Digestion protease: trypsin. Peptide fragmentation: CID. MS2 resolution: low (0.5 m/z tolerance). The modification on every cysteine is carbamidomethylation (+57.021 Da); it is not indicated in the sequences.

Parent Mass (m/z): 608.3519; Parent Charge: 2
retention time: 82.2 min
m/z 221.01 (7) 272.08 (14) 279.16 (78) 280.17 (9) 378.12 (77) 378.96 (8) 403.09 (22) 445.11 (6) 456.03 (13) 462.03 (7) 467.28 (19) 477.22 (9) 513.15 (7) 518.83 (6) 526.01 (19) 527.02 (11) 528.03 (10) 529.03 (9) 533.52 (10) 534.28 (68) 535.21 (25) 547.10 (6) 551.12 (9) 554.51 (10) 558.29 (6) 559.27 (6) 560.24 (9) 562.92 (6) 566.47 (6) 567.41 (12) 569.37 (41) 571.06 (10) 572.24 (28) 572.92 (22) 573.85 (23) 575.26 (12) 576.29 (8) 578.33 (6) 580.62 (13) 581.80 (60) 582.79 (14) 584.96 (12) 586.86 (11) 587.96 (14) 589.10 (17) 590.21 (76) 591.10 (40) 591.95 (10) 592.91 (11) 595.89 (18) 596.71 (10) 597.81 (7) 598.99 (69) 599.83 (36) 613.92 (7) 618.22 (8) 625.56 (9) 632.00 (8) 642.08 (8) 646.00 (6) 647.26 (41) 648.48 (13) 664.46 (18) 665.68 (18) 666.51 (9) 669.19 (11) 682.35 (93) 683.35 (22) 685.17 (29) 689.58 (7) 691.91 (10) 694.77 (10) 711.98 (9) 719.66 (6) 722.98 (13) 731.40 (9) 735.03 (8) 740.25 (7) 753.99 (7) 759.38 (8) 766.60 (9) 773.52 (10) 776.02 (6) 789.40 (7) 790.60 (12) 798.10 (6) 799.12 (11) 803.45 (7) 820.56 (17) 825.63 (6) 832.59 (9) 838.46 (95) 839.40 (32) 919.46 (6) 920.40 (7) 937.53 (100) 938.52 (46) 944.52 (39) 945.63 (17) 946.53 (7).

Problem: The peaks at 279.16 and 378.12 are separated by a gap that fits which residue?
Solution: A gap of 98.96 fits valine (V), residue mass 99.07.

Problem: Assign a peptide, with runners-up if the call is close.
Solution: GLTPSLIGVVPY
Posterior probability: 99%

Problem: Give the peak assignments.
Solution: 272.08: b3+, 279.16: y2+, 378.12: y3+, 378.96: y3+ iso1, 477.22: y4+, 534.28: y5+, 535.21: y5+ iso1, 569.37: b6+, 598.99: p-H2O++, 647.26: y6+, 664.46: b7-H2O+, 682.35: b7+, 683.35: b7+ iso1, 838.46: b9+, 839.40: b9+ iso1, 919.46: b10-H2O+, 937.53: b10+, 938.52: b10+ iso1, 944.52: y9+, 945.63: y9+ iso1

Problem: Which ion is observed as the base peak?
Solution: m/z 937.53 is due to b10+, that is, the first 10 residues (GLTPSLIGVV), charge 1+.

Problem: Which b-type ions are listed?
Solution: b3, b6, b7, b9 and b10.

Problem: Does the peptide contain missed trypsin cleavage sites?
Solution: No missed sites.